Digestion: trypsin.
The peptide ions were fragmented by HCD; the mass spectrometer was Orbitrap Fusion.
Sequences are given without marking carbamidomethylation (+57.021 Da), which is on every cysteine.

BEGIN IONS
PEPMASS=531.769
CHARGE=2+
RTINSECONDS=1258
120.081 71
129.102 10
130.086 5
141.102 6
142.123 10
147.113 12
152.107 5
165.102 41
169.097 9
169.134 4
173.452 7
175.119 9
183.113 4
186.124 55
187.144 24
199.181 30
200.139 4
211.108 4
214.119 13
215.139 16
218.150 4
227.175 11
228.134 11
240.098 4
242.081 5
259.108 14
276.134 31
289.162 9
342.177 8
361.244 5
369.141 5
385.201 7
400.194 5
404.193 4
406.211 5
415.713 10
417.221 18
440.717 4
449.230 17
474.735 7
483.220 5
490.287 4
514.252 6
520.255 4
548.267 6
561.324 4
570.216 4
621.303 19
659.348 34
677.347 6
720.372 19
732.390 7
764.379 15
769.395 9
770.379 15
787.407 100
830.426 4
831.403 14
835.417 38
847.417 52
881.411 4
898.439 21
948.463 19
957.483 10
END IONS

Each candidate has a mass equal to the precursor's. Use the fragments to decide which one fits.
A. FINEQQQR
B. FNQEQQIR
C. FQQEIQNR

Option C: FQQEIQNR.

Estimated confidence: very high, 99%
Annotation: imm. F (120.08) | y1+ (175.12) | b2-NH3+ (259.11) | b2+ (276.13) | y2+ (289.16) | y6-H2O++ (385.20) | y3-NH3+ (400.19) | b3+ (404.19) | y3+ (417.22) | y7-H2O++ (449.23) | y5+ (659.35) | y6-H2O+ (769.40) | y6-NH3+ (770.38) | y6+ (787.41) | y7-NH3+ (898.44)
Likely co-fragmented peptide: NVQVTNGMAK (2+), giving y1+ (147.11) | b2+ (214.12) | y2+ (218.15) | b3+ (342.18) | y4+ (406.21) | y5+ (520.26) | y6+ (621.30) | y7+ (720.37)